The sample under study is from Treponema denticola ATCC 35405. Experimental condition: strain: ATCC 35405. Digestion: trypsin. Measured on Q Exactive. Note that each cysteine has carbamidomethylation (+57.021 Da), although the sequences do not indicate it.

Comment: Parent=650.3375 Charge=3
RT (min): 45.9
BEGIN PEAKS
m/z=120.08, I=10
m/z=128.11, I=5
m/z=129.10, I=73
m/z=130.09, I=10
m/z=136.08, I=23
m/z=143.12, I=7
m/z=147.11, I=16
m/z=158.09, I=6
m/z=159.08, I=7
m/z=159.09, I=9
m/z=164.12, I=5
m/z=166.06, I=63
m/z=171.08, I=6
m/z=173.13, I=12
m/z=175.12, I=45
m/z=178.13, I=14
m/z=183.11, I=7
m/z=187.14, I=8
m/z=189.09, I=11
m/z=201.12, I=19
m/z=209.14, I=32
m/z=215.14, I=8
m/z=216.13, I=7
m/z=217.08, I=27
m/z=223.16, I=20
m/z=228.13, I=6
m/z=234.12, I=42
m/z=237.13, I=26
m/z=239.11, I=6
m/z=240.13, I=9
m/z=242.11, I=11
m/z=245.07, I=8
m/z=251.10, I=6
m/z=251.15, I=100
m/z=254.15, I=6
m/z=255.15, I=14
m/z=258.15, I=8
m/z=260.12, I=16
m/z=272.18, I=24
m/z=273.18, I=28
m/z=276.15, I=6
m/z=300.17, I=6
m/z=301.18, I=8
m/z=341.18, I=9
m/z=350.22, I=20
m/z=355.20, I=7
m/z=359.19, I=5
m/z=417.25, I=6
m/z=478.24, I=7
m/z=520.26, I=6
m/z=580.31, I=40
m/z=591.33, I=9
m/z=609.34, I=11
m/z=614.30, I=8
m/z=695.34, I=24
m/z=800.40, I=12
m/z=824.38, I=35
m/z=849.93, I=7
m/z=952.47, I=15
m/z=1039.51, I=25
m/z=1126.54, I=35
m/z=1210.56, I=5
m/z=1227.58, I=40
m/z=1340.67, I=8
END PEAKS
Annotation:
136.08  imm Y
158.09  y1-NH3
159.08  internal-TG
171.08  internal-TS-H2O
173.13  internal-VT-CO
175.12  y1
183.11  internal-VT-H2O
187.14  internal-TI-CO
189.09  internal-TS
201.12  internal-VT
209.14  internal-HV-CO
215.14  internal-TI
216.13  internal-SK
223.16  a2
237.13  internal-HV
240.13  internal-KE-H2O
242.11  internal-TGT-H2O
251.15  b2
258.15  internal-KE
260.12  internal-TGT
350.22  b3
359.19  internal-VTGT
417.25  y3
520.26  y8 2+
580.31  y4
591.33  b6-H2O
609.34  b6
614.30  y10 2+
695.34  y5
800.40  y14 2+
824.38  y6
849.93  y15 2+
952.47  y7
1039.51  y8
1126.54  y9
1210.56  y10-NH3
1227.58  y10
1340.67  y11
First choice: IHVTGTITSSKEDYLER (near certain, 99%)
Mods: none | Molecular formula: C84H137N23O30 | Bond coverage: 12 of 16 | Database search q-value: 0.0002 | Taxon: Treponema denticola | Precursor neutral mass: 1947.991 Da